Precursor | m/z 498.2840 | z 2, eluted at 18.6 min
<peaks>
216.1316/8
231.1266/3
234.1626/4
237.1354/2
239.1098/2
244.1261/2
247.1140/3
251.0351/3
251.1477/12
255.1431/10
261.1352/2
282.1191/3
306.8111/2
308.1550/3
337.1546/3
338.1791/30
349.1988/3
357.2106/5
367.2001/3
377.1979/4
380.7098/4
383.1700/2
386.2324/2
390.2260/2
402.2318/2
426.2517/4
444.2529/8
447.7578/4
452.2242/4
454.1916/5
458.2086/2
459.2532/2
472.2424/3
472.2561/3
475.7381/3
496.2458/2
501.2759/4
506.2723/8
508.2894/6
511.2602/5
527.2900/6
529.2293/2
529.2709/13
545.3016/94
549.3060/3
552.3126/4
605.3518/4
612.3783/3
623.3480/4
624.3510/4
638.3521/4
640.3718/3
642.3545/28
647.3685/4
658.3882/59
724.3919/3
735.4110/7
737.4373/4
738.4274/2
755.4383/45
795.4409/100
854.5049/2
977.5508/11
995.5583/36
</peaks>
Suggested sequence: TVHLTATPR
Estimated probability: 99%
PTMs: none; Theoretical neutral mass: 994.5560 Da; Explained intensity: 60%; Backbone bonds with an ion: 7 of 8; Organism: Caulobacter vibrioides; Observed mass: 994.553 Da
Marked peaks: 795.4409 y7, 545.3016 y5, 658.3882 y6, 995.5583 parent, 338.1791 b3, 251.1477 internal HL, 255.1431 y2-NH3, 444.2529 y4, 527.2900 y5-H2O, 552.3126 b5, 447.7578 y8++, 623.3480 b6, 640.3718 y6-H2O, 724.3919 b7

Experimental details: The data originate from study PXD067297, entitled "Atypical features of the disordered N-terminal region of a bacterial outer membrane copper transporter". The sample under study is from Caulobacter vibrioides NA1000. Sample conditions: strain: NA1000; medium: PYE. The peptides come from proteins digested with trypsin. The data come from timsTOF Pro.